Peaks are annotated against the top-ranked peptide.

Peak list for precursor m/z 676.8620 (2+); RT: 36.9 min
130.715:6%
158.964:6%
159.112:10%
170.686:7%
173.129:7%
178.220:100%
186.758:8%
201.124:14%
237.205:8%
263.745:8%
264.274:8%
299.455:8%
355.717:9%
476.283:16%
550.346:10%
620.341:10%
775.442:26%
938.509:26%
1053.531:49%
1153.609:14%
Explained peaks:
| m/z | ion |
|---|---|
| 1053.531 | y_7 |
| 775.442 | y_5 |
| 938.509 | y_6 |
| 476.283 | y_3 |
| 201.124 | b_2 |
| 173.129 | a_2 |
ID: LSVDYGK[+114.0429]K[+114.0429]SK (0.80); LSVDYGK[+114.0429]KSK[+114.0429] (0.10)
Neutral mass: 1351.709 Da

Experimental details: Sampled organism(s): Homo sapiens. Sample conditions: strain: HEK293T; material: cells; genotype: mysterin wild type overexpression; extract: K-ε-GG ubiquitin remnant peptide enrichment. Proteins were digested with trypsin. Fragmentation: HCD; instrument: Orbitrap Fusion Lumos.